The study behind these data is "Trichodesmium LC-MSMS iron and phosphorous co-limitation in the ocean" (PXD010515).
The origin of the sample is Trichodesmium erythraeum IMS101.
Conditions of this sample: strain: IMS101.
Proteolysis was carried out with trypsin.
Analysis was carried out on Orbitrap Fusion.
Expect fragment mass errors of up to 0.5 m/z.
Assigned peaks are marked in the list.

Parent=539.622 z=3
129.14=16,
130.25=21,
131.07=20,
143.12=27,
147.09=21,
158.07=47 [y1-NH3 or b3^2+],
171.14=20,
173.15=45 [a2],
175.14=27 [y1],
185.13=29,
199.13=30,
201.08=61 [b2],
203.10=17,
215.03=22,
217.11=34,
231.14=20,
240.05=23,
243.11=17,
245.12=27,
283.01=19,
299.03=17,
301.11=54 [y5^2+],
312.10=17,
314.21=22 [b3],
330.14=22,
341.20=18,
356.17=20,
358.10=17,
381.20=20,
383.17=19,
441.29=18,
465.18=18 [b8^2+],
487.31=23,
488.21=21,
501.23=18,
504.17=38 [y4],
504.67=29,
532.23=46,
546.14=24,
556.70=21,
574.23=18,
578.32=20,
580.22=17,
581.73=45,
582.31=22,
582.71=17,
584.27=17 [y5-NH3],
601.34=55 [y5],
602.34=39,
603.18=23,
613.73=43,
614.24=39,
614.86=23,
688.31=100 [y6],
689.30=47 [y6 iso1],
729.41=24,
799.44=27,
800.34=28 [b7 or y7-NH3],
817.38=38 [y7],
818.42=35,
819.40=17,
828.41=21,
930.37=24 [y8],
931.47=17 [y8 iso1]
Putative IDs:
1) SLIEPFLESPESLR [0.99]
Formula: C73H117N17O24
Monoisotopic mass: 1615.8457 Da
Bonds covered: 8 of 13
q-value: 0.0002
From protein: RNA-binding protein (Contains KH domain)-like (Tery_2537, Q111T5)
Neutral mass: 1615.844 Da